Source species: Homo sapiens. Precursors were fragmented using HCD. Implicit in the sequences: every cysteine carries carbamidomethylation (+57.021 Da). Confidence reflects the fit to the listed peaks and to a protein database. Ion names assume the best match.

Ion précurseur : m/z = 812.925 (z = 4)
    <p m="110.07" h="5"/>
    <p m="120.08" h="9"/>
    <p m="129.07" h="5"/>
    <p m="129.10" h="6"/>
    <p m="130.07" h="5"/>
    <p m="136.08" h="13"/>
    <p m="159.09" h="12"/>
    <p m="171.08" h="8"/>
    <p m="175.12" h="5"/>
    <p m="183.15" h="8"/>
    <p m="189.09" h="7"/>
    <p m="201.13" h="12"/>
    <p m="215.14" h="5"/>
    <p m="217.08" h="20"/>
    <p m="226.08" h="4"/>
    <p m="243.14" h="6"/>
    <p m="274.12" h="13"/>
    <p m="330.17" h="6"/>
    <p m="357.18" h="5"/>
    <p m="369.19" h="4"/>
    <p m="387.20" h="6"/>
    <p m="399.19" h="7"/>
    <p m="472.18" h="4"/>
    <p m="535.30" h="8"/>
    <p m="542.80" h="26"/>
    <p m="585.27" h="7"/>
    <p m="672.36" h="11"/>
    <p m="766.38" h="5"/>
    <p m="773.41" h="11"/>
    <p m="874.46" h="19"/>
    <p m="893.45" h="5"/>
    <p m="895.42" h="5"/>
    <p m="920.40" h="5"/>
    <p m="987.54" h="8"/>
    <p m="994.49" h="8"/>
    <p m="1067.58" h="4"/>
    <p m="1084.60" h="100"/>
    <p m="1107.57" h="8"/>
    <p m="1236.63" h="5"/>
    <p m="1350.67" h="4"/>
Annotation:
175.12,y1 +R
535.30,y4 +NFV
672.36,y5 +H
773.41,y6 +T
387.20,y6++
874.46,y7 +T
987.54,y8 +L
1084.60,y9 +P
542.80,y9++
217.08,b2 +TD
330.17,b3 +I
1067.58,y9-NH3
399.19,b4-H2O
585.27,b5-H2O
189.09,a2
201.13,int IS
215.14,int LT
243.14,int EL
274.12,int SW
357.18,int LEN
110.07,imm H
120.08,imm F
159.09,imm W
Top hit: TDISWLTGEELHVEVLENVPLTTHNFVR, highly likely
Elemental formula: C146H226N38O46 | Monoisotopic mass: 3247.6513 Da | Share of listed intensity explained: 75% | Backbone bonds with an ion: 9 of 27 | From protein: Serine/threonine-protein kinase B-raf (BRAF, P15056) | Residues: 212-239 | Species: Homo sapiens | Neutral mass: 3247.671 Da | Order not fixed by the main ion series: T1-D2, S4-V19, N25-V27